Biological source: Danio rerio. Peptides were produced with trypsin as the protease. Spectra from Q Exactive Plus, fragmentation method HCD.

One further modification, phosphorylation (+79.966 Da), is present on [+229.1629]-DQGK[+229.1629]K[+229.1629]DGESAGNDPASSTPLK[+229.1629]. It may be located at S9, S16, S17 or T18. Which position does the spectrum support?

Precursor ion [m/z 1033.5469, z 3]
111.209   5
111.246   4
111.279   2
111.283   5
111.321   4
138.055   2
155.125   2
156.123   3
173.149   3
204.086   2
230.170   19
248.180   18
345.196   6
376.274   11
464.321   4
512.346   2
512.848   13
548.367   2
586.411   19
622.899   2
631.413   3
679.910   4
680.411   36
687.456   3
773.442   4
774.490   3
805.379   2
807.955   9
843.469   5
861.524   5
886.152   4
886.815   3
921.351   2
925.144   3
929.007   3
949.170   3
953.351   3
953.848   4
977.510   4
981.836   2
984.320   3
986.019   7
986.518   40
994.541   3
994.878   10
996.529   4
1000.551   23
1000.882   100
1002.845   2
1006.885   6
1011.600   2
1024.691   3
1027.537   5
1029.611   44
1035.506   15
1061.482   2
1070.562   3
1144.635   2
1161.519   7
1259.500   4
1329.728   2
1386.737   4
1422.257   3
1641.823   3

The fragment evidence, y6 at 861.524, y8 at 1029.611 and b13++ at 1035.506, agrees with S9 but not with S16. With the modification on S9 there is a fit to y6 at 861.524, y8 at 1029.611 and b13++ at 1035.506; with it on S17 there is not. Judged by y6 at 861.524, y8 at 1029.611 and b13++ at 1035.506, the fit is to S9 and not to T18. The modification sits at S9, so the peptide is [+229.1629]-DQGK[+229.1629]K[+229.1629]DGES[+79.9663]AGNDPASSTPLK[+229.1629].

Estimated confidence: very high, 99%
Matched peaks: {"230.170": "tag ion", "345.196": "b1", "376.274": "y1", "586.411": "y3", "622.899": "b5++", "680.411": "b6++", "687.456": "y4", "773.442": "b8++", "774.490": "y5", "807.955": "b9-H3PO4++", "843.469": "b10-H3PO4++", "861.524": "y6", "929.007": "b12-H3PO4++", "986.518": "b13-H3PO4++", "1000.882": "parent-H3PO4+++", "1011.600": "y8-H2O", "1027.537": "parent-H2O+++", "1029.611": "y8", "1035.506": "b13++", "1070.562": "b15-H3PO4++", "1144.635": "y9", "1386.737": "y12", "1641.823": "y15-H3PO4"}